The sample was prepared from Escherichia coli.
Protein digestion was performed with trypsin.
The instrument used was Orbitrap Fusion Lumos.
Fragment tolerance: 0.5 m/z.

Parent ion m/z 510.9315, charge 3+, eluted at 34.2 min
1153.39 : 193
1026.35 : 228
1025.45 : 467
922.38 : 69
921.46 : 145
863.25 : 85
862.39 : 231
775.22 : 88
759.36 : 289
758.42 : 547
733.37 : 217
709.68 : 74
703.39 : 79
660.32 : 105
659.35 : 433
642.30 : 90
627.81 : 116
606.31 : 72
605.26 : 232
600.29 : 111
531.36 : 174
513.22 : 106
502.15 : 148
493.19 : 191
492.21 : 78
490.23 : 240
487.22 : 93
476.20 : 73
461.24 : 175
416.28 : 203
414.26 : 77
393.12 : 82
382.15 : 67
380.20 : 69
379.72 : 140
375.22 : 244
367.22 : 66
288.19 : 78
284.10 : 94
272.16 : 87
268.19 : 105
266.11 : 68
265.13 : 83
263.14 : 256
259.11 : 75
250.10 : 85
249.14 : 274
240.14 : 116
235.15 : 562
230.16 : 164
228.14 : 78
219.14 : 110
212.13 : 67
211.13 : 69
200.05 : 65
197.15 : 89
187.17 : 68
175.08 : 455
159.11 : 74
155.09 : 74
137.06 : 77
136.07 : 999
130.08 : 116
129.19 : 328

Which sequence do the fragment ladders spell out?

A neutral mass of 1529.773 Da follows from the precursor at m/z 510.9315 with charge 3+.

y series, read from the C-terminus, beginning at water plus a proton (19.018):
y1 175.08: +156.06 = R
y2 288.19: +113.11 = L/I
y3 375.22: +87.03 = S
y4 490.23: +115.01 = D
y5 605.26: +115.03 = D
y6 733.37: +128.11 = K/Q
y7 862.39: +129.02 = E
y8 1025.45: +163.06 = Y
Between the last y ion and the whole peptide (MH+): 505.33 = an unassigned stretch

These singly charged ions give only part of the sequence: {505.33}YE(K/Q)DDSLR. L is written for L/I.

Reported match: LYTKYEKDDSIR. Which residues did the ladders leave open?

LYTK weighs 505.290, for the gap of 505.33.
Peptide mass: 1529.773 Da (calculated).

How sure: 99%
What each peak is: [(136.07, "Imm-Y"), (175.08, "y1"), (249.14, "a2"), (259.11, "b2-18"), (288.19, "y2"), (367.22, "y6(2+)"), (375.22, "y3"), (490.23, "y4"), (513.22, "y8(2+)"), (605.26, "y5"), (606.31, "y5 isotope"), (627.81, "y10(2+)"), (733.37, "y6"), (862.39, "y7"), (863.25, "y7 isotope"), (1025.45, "y8"), (1026.35, "y8 isotope")]